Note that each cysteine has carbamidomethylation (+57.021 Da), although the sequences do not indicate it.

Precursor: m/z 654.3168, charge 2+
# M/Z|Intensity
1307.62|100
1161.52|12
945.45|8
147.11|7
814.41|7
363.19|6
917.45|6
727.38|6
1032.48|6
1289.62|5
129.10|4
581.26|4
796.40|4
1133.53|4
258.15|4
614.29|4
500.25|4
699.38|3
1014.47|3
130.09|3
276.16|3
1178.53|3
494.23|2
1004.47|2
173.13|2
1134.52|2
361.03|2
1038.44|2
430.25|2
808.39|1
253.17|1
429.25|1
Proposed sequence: LRDDNISMSEK
Confidence: confident
Modified residues: none | Elemental formula: C52H90N16O21S | Monoisotopic mass: 1306.6187 Da | Precursor mass error: +0.3 ppm | Backbone bonds with an ion: 8 of 10 | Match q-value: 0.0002 | Measured neutral mass: 1306.619 Da | Order not fixed by the main ion series: L1-R2
Fragment annotation: [(129.10, "y1-H2O"), (130.09, "y1-NH3"), (147.11, "y1"), (253.17, "b2-NH3"), (258.15, "y2-H2O"), (276.16, "y2"), (363.19, "y3"), (494.23, "y4"), (500.25, "b4"), (581.26, "y5"), (614.29, "b5"), (699.38, "a6"), (727.38, "b6"), (796.40, "b7-H2O"), (808.39, "y7"), (814.41, "b7"), (917.45, "a8"), (945.45, "b8"), (1014.47, "b9-H2O"), (1032.48, "b9"), (1038.44, "y9"), (1133.53, "a10"), (1161.52, "b10"), (1307.62, "precursor")]

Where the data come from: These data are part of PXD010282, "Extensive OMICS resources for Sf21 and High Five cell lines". Organisms in this study: Spodoptera frugiperda and Trichoplusia ni. Sample conditions: strain: High Five; material: cells; extract: tryptic peptides, high pH reversed-phase prefractionated; method: MaxQuant Andromeda peak list, HCD FTMS. The digestion used trypsin. Fragment m/z values are singly charged equivalents where a charge could be assigned, and as recorded otherwise.